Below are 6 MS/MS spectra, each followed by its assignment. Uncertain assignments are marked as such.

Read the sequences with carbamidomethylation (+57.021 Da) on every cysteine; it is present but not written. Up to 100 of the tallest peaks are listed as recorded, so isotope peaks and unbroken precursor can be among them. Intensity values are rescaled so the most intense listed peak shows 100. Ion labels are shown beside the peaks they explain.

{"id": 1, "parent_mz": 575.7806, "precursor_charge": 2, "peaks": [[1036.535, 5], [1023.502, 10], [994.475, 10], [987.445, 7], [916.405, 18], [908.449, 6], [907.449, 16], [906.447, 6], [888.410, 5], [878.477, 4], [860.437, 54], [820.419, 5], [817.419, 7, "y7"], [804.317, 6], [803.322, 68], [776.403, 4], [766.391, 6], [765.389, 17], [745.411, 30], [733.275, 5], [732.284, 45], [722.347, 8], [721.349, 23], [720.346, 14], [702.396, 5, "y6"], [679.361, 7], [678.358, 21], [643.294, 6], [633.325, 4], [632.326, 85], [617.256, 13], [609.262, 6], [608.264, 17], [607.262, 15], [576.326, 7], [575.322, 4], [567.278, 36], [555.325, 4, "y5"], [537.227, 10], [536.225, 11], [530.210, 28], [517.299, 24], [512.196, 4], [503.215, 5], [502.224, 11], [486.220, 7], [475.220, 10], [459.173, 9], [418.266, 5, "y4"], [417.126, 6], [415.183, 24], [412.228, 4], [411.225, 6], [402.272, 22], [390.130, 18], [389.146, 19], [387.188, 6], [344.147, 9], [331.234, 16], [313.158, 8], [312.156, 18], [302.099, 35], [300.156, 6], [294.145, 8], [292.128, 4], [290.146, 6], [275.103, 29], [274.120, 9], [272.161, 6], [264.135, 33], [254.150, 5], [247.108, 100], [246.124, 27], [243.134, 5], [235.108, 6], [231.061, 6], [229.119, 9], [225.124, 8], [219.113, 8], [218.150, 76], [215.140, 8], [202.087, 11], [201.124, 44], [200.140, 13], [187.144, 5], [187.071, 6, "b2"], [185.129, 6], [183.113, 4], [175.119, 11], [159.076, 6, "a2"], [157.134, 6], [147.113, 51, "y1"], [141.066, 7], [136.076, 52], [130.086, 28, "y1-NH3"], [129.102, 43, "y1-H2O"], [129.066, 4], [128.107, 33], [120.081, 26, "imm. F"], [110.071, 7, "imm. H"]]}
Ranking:
1) ADFDFHTGLK | very likely, 90%
Bonds covered: 6 of 9 | Organism: Homo sapiens | Observed mass: 1149.547 Da | Order not shown by the fragments: A1-D2, T7-L9

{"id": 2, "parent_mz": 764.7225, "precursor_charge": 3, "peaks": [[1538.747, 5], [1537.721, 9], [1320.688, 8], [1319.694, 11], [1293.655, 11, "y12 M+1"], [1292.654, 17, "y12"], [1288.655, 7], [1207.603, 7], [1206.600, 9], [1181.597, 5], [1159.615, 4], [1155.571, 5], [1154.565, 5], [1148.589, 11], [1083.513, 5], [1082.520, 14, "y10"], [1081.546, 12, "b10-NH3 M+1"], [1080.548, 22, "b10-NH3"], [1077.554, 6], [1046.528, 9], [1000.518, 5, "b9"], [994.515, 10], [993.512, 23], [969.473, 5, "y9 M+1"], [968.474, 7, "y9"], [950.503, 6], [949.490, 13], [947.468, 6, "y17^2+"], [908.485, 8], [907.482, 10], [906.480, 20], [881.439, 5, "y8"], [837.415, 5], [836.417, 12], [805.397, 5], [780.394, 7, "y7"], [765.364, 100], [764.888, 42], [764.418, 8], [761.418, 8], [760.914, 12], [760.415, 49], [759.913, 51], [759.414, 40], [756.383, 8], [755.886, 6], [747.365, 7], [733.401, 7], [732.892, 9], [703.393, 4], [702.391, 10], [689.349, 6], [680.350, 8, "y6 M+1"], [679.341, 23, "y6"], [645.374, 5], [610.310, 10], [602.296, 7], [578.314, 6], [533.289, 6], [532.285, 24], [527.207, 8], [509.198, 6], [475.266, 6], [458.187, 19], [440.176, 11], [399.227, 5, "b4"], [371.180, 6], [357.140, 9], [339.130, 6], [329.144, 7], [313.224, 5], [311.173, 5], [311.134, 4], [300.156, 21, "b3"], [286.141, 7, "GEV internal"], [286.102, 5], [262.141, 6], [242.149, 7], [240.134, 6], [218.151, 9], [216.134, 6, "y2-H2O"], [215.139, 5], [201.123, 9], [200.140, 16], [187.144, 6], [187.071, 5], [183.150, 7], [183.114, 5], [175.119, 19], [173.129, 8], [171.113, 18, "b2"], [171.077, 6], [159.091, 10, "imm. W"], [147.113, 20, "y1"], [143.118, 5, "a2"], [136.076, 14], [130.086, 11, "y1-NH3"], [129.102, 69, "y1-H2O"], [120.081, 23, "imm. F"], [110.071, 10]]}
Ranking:
1) IGEVWASKEPINSTTPFNSSK | near certain, 99%
Bonds covered: 10 of 20 | Organism: Homo sapiens | Observed mass: 2291.146 Da | Order not shown by the fragments: I1-G2, W5-E9, P10-I11, P16-S20

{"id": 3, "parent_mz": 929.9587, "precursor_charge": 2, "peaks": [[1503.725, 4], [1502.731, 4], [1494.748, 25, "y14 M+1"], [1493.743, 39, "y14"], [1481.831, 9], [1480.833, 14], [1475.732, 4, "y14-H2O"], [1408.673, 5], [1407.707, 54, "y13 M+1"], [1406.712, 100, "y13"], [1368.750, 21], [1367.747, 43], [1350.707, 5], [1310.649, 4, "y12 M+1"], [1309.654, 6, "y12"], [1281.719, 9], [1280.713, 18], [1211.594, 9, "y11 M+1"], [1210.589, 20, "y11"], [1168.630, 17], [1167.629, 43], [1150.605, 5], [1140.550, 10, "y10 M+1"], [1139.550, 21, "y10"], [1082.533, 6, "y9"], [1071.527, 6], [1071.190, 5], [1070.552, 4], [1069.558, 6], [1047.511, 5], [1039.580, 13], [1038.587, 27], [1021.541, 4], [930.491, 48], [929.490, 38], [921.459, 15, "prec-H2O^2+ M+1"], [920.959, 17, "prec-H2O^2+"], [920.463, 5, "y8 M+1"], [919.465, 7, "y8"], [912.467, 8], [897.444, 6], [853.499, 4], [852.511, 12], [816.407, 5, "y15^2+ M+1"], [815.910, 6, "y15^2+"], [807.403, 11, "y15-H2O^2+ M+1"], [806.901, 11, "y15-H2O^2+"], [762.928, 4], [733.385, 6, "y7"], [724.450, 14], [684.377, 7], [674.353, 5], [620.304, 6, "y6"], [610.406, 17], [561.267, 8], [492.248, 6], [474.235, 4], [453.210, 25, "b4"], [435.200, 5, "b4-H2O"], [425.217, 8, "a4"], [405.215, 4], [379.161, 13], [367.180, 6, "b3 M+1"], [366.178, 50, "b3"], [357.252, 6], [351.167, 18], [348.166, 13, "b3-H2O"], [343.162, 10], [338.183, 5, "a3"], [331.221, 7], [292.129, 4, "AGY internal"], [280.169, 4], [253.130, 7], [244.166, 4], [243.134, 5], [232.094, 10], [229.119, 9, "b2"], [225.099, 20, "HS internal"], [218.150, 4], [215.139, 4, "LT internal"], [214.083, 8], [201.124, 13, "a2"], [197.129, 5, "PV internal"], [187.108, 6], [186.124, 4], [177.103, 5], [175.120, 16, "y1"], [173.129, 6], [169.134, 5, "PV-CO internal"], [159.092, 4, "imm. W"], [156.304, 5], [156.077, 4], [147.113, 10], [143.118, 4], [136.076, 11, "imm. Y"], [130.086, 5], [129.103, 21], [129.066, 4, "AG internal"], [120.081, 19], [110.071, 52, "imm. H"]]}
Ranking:
1) DLHSPVAGYWLTASGER | near certain, 99%
Bonds covered: 11 of 16 | Organism: Homo sapiens | Observed mass: 1857.903 Da | Order not shown by the fragments: D1-L2, T12-E16

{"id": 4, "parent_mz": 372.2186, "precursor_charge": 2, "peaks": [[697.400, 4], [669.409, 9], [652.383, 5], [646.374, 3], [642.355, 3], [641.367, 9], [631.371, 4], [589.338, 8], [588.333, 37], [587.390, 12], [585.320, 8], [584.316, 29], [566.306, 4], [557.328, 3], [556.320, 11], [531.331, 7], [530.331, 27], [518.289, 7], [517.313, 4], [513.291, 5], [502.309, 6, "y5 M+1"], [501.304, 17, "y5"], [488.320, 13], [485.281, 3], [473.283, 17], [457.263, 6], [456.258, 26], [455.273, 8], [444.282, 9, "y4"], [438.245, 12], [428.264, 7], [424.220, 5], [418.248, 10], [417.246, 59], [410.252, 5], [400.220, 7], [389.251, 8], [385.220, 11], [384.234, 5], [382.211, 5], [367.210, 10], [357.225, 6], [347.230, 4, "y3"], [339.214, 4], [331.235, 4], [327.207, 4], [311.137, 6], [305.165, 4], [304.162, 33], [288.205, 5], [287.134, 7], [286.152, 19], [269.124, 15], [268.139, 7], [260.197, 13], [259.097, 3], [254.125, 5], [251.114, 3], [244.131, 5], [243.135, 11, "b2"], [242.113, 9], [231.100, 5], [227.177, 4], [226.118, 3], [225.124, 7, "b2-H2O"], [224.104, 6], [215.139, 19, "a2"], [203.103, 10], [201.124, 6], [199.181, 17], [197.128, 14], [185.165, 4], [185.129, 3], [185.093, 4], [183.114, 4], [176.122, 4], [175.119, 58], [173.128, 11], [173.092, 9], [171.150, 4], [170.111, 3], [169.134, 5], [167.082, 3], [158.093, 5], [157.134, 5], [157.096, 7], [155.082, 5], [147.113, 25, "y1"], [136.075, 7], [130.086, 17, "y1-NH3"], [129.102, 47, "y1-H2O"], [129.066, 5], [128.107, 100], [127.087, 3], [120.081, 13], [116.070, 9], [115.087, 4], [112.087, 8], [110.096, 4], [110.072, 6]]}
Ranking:
1) EIGPLSK | likely, 80%
2) EIGPSLK | long shot, 5%
Observed mass: 742.423 Da

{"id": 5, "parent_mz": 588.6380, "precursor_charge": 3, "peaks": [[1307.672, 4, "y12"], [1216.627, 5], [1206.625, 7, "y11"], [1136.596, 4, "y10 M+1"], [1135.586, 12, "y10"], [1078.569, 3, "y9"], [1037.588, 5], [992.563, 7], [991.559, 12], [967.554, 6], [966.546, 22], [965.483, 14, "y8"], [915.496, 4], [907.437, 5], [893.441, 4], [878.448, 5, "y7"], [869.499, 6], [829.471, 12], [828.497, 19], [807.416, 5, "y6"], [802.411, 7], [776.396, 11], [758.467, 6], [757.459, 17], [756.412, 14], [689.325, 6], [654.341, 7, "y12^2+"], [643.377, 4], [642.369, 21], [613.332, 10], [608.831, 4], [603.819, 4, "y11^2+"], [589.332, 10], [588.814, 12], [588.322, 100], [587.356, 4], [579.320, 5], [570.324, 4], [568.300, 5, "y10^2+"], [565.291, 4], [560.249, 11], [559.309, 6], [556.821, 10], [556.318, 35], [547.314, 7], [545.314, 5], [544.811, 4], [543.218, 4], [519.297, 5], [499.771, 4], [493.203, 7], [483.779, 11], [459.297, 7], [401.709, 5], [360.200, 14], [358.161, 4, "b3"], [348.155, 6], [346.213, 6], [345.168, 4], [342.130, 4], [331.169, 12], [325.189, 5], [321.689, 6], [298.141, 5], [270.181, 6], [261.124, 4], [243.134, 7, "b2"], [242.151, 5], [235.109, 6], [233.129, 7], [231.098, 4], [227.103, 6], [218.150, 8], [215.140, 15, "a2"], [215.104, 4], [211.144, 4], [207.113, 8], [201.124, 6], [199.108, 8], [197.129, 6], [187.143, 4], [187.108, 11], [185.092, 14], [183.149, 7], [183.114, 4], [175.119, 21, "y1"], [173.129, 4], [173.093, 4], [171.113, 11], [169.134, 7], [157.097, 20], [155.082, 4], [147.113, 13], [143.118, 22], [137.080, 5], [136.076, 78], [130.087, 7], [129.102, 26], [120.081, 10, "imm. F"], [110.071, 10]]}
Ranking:
1) IEDVTAGLSANKENFR | very likely, 90%
Bonds covered: 10 of 15 | Organism: Homo sapiens | Observed mass: 1762.892 Da | Order not shown by the fragments: I1-E2, N11-F15

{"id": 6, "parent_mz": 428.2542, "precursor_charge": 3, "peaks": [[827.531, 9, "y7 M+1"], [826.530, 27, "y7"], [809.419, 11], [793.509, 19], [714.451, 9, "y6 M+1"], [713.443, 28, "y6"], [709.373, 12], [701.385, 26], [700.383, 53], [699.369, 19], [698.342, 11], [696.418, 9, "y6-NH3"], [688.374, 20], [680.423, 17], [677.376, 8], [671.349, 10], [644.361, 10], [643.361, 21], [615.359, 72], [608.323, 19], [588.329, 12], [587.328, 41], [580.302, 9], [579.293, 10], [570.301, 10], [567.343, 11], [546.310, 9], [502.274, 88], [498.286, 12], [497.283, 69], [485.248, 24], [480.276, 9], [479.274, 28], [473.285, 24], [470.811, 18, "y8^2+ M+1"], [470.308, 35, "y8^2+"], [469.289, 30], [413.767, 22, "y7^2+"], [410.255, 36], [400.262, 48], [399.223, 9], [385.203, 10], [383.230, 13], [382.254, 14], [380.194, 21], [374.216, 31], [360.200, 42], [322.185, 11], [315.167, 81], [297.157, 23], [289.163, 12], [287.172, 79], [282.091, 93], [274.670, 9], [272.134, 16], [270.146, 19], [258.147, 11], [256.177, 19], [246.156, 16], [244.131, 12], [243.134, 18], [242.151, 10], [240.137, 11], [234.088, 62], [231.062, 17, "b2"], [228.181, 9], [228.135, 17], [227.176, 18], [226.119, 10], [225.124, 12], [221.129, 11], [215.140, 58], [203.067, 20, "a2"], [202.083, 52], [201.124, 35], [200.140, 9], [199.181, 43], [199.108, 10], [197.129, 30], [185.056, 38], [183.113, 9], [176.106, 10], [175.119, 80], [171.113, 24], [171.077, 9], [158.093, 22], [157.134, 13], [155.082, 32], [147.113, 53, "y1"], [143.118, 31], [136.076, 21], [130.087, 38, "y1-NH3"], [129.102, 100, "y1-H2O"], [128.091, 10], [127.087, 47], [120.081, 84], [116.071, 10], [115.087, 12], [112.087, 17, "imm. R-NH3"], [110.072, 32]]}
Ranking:
1) DDILINRPAKK | very likely, 90%
Bonds covered: 5 of 10 | Organism: Homo sapiens | Observed mass: 1281.741 Da | Order not shown by the fragments: N6-K10

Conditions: The sample analysed here came from Homo sapiens. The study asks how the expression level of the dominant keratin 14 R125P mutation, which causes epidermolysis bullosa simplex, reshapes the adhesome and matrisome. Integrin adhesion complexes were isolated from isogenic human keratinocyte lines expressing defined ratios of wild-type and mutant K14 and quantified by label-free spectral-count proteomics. The sample: material: integrin adhesion complexes from keratinocytes; time: 72 h culture; extract: DTBP-crosslinked integrin adhesion complex isolation, in-gel trypsin digestion. Proteolysis: trypsin. Which instrument? Q Exactive HF.